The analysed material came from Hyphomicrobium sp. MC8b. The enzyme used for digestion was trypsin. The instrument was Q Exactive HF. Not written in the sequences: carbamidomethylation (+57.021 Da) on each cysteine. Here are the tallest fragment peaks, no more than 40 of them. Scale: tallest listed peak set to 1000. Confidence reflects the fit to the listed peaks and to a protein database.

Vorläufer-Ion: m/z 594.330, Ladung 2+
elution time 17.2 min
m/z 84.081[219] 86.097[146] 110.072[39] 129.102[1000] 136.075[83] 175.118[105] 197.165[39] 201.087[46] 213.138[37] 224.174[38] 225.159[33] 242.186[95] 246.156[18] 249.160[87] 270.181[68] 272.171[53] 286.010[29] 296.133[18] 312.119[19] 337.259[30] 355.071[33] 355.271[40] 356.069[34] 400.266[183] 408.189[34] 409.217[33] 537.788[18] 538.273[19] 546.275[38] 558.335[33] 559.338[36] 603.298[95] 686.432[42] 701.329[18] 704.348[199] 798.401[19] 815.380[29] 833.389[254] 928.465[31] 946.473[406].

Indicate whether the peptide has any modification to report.
No modification to report.

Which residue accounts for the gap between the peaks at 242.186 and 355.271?
Gap of 113.085 observed, consistent with residue mass 113.084 for leucine or isoleucine (L/I).

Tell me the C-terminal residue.
Arginine, R.

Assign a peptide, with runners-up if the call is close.
LKLETGHYAR (99%)

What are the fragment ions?
84.081	K-NH3 immonium
86.097	L/I immonium
110.072	H immonium
136.075	Y immonium
175.118	y1
224.174	b2-H2O
225.159	b2-NH3
242.186	b2
246.156	y2
296.133	int(TGH)
337.259	b3-H2O
355.271	b3
408.189	y7-H2O++
409.217	y3
537.788	y9++
546.275	y4
603.298	y5
704.348	y6
815.380	y7-H2O
833.389	y7
928.465	y8-H2O
946.473	y8

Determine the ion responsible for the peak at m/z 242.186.
Ion: b2. m/z: 242.186. Corresponds to the first 2 residues (LK), charge 1+.

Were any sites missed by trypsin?
1, namely after K2.

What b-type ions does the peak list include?
b2 and b3.